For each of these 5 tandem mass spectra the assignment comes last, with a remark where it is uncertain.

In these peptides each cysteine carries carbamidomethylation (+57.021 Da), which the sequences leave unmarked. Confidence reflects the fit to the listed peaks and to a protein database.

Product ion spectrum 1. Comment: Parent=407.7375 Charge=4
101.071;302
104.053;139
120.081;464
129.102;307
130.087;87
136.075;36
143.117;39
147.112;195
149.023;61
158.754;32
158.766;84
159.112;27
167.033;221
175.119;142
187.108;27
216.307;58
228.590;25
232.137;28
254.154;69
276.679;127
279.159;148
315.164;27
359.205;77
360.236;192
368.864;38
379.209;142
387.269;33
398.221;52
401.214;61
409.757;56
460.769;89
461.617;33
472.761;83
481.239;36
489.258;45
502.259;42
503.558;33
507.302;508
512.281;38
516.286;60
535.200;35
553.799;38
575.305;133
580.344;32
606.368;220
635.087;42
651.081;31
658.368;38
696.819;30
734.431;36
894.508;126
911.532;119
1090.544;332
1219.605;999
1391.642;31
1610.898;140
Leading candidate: PSKGPLQSVQVFGRK
Confidence: 99%
Formula: C73H122N22O20
Calculated mass: 1626.9206 Da
Matched intensity: 43%
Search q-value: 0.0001
Order not fixed by the main ion series: P1-K3, G4-L6, G13-R14
Fragment matches: 101.071: Q immonium; 120.081: F immonium; 129.102: y1-H2O+; 130.087: y1-NH3+; 147.112: y1+; 254.154: y4++; 315.164: QSV internal; 359.205: y6-NH3++; 360.236: y3+; 398.221: b8++; 460.769: y8++; 507.302: y4+; 516.286: y9-NH3++; 580.344: b6+; 606.368: y5+; 658.368: y12++; 734.431: y6+; 894.508: b9+

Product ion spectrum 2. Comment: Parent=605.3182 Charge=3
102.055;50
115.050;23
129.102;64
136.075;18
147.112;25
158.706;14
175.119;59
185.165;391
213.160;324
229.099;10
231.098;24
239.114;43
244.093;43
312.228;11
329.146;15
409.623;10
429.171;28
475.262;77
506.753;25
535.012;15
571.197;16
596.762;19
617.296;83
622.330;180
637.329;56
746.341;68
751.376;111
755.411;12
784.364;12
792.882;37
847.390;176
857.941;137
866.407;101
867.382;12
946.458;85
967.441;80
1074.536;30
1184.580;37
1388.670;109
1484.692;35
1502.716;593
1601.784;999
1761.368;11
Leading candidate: VLVNDAQKVTEGQQER
Confidence: 99%
Formula: C75H128N24O28
Calculated mass: 1812.9330 Da
Matched intensity: 77%
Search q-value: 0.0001
Order not fixed by the main ion series: A6-K8, G12-E15
Fragment matches: 102.055: E immonium; 175.119: y1+; 185.165: a2+; 213.160: b2+; 231.098: TE internal; 312.228: b3+; 329.146: VND internal; 429.171: NDAQ internal; 617.296: y5+; 637.329: y11++; 746.341: y6+; 792.882: y14-NH3++; 847.390: y7+; 857.941: y15++; 946.458: y8+; 1388.670: y12+; 1484.692: y13-H2O+; 1502.716: y13+; 1601.784: y14+

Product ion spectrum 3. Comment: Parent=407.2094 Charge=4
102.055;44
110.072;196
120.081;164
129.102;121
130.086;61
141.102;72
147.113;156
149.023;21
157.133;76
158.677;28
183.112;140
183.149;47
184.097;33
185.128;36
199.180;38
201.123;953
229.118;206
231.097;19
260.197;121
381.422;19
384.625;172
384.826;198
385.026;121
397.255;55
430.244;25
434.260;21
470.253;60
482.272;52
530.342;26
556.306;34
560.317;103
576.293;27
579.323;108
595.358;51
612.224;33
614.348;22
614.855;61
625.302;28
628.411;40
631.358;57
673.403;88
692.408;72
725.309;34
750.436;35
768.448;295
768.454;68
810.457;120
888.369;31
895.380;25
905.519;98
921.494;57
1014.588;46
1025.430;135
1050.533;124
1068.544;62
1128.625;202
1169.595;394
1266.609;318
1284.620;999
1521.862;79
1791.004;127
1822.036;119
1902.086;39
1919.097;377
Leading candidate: IDLDTEEHIYHLK
Confidence: 99%
Formula: C73H112N18O24
Calculated mass: 1624.8097 Da
Matched intensity: 55%
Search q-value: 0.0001
Order not fixed by the main ion series: I1-D2
Fragment matches: 102.055: E immonium; 110.072: H immonium; 129.102: y1-H2O+; 130.086: y1-NH3+; 147.113: y1+; 201.123: a2+; 229.118: b2+; 231.097: TE internal; 260.197: y2+; 397.255: y3+; 470.253: y7++; 560.317: y4+; 576.293: y9-H2O++; 673.403: y5+; 810.457: y6+; 921.494: y7-H2O+; 1050.533: y8-H2O+; 1068.544: y8+; 1169.595: y9+; 1266.609: y10-H2O+; 1284.620: y10+

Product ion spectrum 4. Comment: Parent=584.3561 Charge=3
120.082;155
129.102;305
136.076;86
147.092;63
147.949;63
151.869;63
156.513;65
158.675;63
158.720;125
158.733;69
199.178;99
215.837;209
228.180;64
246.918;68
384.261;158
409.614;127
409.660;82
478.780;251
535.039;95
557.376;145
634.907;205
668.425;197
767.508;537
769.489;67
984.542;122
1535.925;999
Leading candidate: RSKAEELGLPILGVLR
Confidence: 60%
Fragment matches: 384.261: y7++; 557.376: y5+; 767.508: y7+; 984.542: b9+

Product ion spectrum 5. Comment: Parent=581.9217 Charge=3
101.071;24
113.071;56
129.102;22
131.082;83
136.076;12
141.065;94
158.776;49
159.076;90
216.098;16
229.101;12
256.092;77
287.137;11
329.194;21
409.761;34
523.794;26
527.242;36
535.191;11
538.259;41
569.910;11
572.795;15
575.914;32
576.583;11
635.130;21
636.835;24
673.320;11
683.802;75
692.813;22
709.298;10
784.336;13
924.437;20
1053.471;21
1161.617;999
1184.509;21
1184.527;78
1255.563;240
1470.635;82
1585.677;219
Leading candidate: GTDSQAMEEEKPEGHV
Confidence: 90%
Formula: C70H110N20O30S
Calculated mass: 1742.7417 Da
Matched intensity: 47%
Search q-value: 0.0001
Order not fixed by the main ion series: G1-T2, S4-Q5, E9-K11, P12-V16
Fragment matches: 101.071: Q immonium; 131.082: a2+; 141.065: b2-H2O+; 159.076: b2+; 216.098: SQ internal; 256.092: b3-H2O+; 527.242: y9++; 538.259: y5+; 575.914: precursor-H2O+++; 683.802: y12-NH3++; 784.336: y14-H2O++; 924.437: y8+; 1053.471: y9+; 1184.527: y10+; 1255.563: y11+; 1470.635: y13+; 1585.677: y14+

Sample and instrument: Species of origin: Homo sapiens. Cleavage enzyme: trypsin. Instrument used: Q Exactive Plus. Processing: isotope clusters collapsed and converted to charge 1; other peaks left as measured.